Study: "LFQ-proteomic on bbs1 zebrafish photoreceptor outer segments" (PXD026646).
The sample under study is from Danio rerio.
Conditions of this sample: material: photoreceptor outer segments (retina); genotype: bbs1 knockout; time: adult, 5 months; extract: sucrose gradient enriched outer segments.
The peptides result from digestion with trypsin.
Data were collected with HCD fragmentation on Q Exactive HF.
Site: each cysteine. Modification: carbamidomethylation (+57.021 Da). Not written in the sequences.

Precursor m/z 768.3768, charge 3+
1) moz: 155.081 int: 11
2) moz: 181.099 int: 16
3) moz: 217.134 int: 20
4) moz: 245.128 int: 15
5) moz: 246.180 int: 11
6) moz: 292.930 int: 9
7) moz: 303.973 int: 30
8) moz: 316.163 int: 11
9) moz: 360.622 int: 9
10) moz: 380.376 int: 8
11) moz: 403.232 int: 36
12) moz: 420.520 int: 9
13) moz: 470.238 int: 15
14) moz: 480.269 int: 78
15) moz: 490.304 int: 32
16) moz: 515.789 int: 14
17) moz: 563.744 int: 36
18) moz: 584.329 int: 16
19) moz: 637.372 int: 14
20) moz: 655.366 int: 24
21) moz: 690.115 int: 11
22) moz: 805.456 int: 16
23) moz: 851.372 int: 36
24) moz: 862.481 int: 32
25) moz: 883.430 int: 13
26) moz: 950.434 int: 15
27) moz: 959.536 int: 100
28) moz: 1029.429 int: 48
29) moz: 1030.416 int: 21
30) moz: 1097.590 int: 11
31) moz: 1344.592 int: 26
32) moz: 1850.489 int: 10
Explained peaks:
ion	m/z
y2	246.180
y4	490.304
y5	637.372
y7	805.456
y7 2+	403.232
y8	862.481
y9	959.536
y9 2+	480.269
y10 2+	515.789
b8	1029.429
b9 2+	563.744
b11	1344.592
y16-H2O 2+	883.430
internal-PG	155.081
internal-PF-CO	217.134
internal-PF	245.128
internal-PFA	316.163
internal-PFAPG	470.238
Peptide: YQVEHENEPFAPGPAFPFVK (high, 90%)
Modified residues: none; Bonds covered: 9 of 19; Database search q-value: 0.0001; From protein: 5'-nucleotidase, cytosolic IAa (nt5c1aa, A0A286Y9C9); Organism: Danio rerio; Measured neutral mass: 2302.109 Da; Order taken from the database: Y1-E8, P14-A15, P17-F18, V19-K20